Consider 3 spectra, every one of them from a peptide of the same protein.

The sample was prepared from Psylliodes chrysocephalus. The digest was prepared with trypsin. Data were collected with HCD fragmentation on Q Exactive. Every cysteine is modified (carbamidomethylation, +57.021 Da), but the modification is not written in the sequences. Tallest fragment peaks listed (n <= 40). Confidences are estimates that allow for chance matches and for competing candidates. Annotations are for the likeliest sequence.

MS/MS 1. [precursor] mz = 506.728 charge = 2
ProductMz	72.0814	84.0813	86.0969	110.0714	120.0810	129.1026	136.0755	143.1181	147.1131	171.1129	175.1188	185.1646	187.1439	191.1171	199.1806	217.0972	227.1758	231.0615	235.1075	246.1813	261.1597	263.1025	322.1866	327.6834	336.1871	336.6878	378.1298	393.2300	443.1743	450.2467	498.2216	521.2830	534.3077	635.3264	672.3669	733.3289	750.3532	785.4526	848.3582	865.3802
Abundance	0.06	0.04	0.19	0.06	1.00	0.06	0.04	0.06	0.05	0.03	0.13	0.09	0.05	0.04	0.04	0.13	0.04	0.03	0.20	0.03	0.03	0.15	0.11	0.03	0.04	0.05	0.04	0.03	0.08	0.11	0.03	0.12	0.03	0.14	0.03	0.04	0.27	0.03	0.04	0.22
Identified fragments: 120.0810 imm(F) | 750.3532 y_6 | 865.3802 y_7 | 235.1075 a_2 | 263.1025 b_2 | 635.3264 y_5 | 175.1188 y_1 | 521.2830 y_4 | 450.2467 y_3 | 322.1866 y_2 | 848.3582 y_7-NH3 | 378.1298 b_3 | 733.3289 y_6-NH3 | 231.0615 int DD
Suggested sequence: FDDNAQFR (prob. 99%)

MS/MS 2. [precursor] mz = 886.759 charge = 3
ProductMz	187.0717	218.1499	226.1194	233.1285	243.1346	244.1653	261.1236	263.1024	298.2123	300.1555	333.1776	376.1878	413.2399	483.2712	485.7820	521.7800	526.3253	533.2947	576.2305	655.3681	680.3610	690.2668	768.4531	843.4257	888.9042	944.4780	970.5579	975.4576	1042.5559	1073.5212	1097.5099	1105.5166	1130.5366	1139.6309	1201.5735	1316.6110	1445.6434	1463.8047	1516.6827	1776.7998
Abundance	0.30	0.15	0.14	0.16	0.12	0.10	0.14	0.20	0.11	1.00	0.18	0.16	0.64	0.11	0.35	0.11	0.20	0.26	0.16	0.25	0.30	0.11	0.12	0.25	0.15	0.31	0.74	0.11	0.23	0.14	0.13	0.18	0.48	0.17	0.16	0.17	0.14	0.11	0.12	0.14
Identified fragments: 300.1555 b_3 | 413.2399 b_4 | 1130.5366 y_10 | 944.4780 y_8 | 680.3610 y_6 | 187.0717 b_2 | 533.2947 y_5 | 843.4257 y_7 | 655.3681 b_6 | 526.3253 b_5 | 333.1776 y_3 | 1316.6110 y_12 | 233.1285 int PY-CO | 576.2305 int PYAED | 1201.5735 y_11 | 888.9042 y_16++ | 218.1499 y_2 | 1776.7998 y_16 | 1445.6434 y_13 | 261.1236 int PY | 1073.5212 y_9 | 1516.6827 y_14 | 243.1346 int IE | 768.4531 b_7 | 298.2123 int ALL
Suggested sequence: DALLIEINPYAEDAGETYFSLDAK (prob. 90%)

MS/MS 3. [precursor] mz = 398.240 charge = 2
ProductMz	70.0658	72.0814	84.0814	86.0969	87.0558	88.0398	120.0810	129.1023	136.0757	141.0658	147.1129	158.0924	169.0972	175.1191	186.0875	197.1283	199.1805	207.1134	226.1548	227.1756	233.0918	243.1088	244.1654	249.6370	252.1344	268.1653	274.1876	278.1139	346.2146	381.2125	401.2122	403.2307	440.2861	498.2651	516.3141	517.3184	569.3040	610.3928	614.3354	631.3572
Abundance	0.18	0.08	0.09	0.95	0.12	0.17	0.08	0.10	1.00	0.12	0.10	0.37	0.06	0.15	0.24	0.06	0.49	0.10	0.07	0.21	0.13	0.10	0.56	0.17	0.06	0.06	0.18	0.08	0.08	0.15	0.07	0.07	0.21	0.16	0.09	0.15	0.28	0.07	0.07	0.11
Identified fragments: 86.0969 imm(L/I) | 244.1654 y_2 | 158.0924 a_2 | 186.0875 b_2 | 440.2861 y_4 | 70.0658 imm(P) | 87.0558 a_1 | 631.3572 b_7-H2O | 147.1129 y_1 | 243.1088 b_3 | 129.1023 y_1-H2O | 84.0814 imm(K-NH3) | 72.0814 imm(V) | 226.1548 y_2-H2O | 610.3928 y_6 | 197.1283 int PV | 268.1653 int GIP
Suggested sequence: NAGIPVPK (prob. 95%)

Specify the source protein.
Succinate--CoA ligase [ADP-forming] subunit beta, mitochondrial (PSYICH_LOCUS8601, A0A9P0CZ46).

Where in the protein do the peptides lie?
NAGIPVPK (50-57), DALLIEINPYAEDAGETYFSLDAK (234-257), FDDNAQFR (260-267).

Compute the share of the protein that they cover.
40 of 446 residues covered (9%).